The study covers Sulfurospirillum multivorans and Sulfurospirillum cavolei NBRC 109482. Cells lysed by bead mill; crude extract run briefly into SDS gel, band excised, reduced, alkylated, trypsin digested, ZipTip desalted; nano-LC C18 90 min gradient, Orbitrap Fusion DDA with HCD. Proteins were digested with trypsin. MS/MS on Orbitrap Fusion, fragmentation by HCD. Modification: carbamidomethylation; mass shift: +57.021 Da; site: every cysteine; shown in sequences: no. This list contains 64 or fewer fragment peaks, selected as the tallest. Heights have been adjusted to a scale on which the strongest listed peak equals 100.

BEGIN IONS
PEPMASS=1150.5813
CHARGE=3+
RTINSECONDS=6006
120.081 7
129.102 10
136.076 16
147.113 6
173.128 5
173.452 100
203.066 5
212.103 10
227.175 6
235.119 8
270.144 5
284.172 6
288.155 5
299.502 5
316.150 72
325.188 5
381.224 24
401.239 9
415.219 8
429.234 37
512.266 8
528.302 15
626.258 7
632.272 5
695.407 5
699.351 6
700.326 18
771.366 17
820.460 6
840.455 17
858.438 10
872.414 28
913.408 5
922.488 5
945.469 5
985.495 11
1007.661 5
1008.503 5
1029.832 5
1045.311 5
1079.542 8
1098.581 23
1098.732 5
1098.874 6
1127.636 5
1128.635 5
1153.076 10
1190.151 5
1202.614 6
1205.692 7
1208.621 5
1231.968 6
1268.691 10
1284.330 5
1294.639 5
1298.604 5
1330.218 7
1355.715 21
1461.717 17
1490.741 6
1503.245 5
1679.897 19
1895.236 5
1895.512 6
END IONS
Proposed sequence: SDIIVGCLSTVFSNNYPNISGILLTAGMMPHK
Confidence: 99%
Modified residues: only the fixed ones; Molecular formula: C152H245N39O46S3; Precursor mass error: +0.8 ppm; Bonds covered: 21 of 31; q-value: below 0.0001; Measured neutral mass: 3448.722 Da; Stretches of unproven order: S1-D2, G6-L8, S13-Y16, P17-I19, G21-I22, G27-M28
What each peak is: 120.081 is Imm-F; 129.102 is y1-H2O; 136.076 is Imm-Y; 147.113 is y1; 203.066 is b2; 212.103 is int. PN; 227.175 is int. II; 235.119 is int. PH; 284.172 is y2; 288.155 is a3; 316.150 is b3; 325.188 is int. PNI; 381.224 is y3; 401.239 is a4; 429.234 is b4; 512.266 is y4; 528.302 is b5; 700.326 is y6; 771.366 is y7; 840.455 is y16²⁺; 858.438 is b8; 872.414 is y8; 945.469 is b9; 985.495 is y9; 1079.542 is y20²⁺; 1098.581 is y10; 1153.076 is y21²⁺; 1202.614 is y22²⁺; 1268.691 is y12; 1355.715 is y13; 1461.717 is y27²⁺; 1679.897 is y16